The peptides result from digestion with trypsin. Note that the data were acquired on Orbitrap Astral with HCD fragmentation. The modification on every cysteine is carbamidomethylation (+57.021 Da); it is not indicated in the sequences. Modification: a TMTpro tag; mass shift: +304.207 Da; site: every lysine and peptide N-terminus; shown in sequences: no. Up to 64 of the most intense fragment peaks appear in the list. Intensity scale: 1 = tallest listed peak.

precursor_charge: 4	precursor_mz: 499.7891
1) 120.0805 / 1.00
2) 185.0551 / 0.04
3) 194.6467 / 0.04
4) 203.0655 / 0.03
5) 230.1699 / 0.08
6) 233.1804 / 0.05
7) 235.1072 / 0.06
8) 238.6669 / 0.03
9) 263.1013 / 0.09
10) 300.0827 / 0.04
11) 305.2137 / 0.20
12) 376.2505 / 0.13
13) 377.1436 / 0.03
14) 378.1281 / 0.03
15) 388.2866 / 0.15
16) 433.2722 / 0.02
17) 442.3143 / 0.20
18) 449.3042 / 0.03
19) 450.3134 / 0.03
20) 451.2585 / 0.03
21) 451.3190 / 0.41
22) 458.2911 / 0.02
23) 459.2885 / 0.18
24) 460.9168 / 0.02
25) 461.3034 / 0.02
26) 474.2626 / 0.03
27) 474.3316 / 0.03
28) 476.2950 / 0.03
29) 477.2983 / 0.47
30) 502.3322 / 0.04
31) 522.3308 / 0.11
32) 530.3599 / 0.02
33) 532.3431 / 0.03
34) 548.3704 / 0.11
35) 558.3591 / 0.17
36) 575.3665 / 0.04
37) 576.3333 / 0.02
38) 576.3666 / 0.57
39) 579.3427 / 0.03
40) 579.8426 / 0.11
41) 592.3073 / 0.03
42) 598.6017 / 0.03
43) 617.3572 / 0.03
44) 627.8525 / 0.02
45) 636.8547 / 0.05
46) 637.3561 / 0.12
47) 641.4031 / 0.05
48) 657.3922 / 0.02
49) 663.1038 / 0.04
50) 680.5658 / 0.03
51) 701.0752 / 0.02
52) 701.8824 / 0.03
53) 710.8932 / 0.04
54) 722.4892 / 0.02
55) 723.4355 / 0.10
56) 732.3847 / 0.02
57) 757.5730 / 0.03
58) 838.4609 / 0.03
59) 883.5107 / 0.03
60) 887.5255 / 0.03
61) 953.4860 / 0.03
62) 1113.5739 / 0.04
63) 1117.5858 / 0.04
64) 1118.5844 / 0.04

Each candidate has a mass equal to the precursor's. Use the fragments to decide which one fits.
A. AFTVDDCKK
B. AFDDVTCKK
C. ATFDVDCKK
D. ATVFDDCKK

D
Number of matched b and y ions: 9 for A, 5 for B, 8 for C and 13 for D.

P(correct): 0.99
Peak annotations: [(120.0805, "Imm-F"), (235.1072, "FD-CO internal"), (263.1013, "FD internal"), (305.2137, "intact tag"), (376.2505, "b(1)"), (378.1281, "FDD internal"), (442.3143, "y(2)²⁺"), (449.3042, "a(2)"), (451.3190, "y(1)"), (459.2885, "b(2)-H2O"), (474.2626, "y(6)³⁺"), (477.2983, "b(2)"), (522.3308, "y(3)²⁺"), (548.3704, "a(3)"), (558.3591, "b(3)-H2O"), (576.3666, "b(3)"), (579.8426, "y(4)²⁺"), (637.3561, "y(5)²⁺"), (701.8824, "y(6)-H2O²⁺"), (710.8932, "y(6)²⁺"), (723.4355, "b(4)"), (838.4609, "b(5)"), (953.4860, "b(6)")]